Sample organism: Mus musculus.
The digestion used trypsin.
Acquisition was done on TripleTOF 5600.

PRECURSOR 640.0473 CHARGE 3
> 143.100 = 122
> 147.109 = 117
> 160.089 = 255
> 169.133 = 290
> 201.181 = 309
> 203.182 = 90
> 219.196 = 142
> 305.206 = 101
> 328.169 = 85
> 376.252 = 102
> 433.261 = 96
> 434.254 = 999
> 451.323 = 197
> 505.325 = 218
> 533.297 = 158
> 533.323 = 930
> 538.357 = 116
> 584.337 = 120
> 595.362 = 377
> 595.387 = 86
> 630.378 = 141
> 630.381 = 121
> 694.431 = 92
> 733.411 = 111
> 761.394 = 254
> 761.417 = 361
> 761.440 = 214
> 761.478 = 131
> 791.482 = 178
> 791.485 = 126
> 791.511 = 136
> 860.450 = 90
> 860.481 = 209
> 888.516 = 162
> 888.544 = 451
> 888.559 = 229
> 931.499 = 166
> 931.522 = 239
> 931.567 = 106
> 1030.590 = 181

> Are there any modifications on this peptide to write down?
Yes, record an iTRAQ 8-plex tag on the N-terminus and an iTRAQ 8-plex tag on K13.

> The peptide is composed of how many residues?
Length: 13 residues.

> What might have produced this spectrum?
[iTRAQ8plex]-EVPMVAVPPVGSK[iTRAQ8plex]
Reliability: very strong
Alternative assignments: none

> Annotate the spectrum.
328.169	int VPM
434.254	b1
451.323	y1
505.325	a2
533.323	b2
538.357	y2
595.362	y3
630.378	b3
694.431	y4
761.417	b4
791.485	y5
860.481	b5
888.544	y6
931.522	b6
1030.590	b7

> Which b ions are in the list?
b1, b2, b3, b4, b5, b6 and b7.